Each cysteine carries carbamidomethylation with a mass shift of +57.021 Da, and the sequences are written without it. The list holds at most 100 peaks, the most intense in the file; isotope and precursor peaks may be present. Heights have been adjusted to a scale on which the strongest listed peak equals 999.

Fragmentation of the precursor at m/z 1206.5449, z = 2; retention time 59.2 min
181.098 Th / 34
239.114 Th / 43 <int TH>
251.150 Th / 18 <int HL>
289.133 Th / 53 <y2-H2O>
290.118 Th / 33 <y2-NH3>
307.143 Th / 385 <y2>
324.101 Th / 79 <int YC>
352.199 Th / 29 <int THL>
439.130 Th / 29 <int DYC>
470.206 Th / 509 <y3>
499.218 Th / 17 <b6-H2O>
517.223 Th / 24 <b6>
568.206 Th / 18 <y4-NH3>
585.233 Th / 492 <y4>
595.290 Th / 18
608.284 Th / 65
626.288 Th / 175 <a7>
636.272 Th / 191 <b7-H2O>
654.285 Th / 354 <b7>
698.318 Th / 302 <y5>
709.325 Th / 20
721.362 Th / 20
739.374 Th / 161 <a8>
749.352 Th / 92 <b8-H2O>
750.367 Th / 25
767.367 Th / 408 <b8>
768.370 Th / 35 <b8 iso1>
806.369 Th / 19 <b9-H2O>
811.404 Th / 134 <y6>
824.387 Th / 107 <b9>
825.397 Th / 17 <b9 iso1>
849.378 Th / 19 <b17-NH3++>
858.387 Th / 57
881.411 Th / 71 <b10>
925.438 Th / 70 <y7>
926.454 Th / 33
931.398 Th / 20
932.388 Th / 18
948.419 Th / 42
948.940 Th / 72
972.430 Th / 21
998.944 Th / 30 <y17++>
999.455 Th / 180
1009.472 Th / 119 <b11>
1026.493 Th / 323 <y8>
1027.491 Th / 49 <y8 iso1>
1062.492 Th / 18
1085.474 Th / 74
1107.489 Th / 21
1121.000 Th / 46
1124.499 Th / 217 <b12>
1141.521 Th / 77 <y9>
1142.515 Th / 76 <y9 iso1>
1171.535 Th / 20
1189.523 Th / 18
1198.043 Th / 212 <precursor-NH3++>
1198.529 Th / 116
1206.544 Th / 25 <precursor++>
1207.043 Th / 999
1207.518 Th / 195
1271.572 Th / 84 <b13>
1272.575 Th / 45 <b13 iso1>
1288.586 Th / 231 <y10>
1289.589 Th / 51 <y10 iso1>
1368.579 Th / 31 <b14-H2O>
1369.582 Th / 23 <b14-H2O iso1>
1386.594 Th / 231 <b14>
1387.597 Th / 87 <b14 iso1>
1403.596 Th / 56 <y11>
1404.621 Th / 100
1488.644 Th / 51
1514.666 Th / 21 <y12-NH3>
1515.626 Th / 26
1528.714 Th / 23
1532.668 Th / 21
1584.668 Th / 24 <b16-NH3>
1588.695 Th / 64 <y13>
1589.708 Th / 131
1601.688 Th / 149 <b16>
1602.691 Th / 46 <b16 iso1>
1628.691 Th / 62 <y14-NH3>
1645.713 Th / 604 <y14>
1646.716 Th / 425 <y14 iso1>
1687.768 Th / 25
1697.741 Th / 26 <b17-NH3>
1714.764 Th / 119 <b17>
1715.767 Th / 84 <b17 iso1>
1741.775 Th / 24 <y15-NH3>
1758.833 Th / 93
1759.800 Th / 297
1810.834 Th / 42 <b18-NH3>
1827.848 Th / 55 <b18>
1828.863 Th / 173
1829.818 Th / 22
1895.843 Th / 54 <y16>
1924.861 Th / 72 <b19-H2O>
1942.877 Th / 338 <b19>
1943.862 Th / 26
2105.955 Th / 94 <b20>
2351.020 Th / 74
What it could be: {"ATAGDTHLGGQDFDTNLLDYCK": 0.99}
Calculated monoisotopic mass: 2411.0700 Da
Bonds covered: 16 of 21
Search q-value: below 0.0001
From protein: non-chaperonin molecular chaperone ATPase (SMACR_04972, A0A8S8ZGD3)
Protein positions: 293-314
Precursor neutral mass: 2411.075 Da
Order taken from the database: A1-D5, C21-K22

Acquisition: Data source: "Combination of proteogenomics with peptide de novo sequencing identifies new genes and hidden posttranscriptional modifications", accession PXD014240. The specimen is from Sordaria macrospora. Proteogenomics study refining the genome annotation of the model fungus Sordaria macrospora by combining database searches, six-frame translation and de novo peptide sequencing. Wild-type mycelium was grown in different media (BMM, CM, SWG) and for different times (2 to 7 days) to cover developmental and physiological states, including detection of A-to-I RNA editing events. Experimental condition: strain: R19027 (wild type); genotype: wild type; genome: PRJNA391581; material: mycelium; time: 7 days; medium: BMM liquid medium; method: trypsin digestion, pH 8. The sample was digested using trypsin.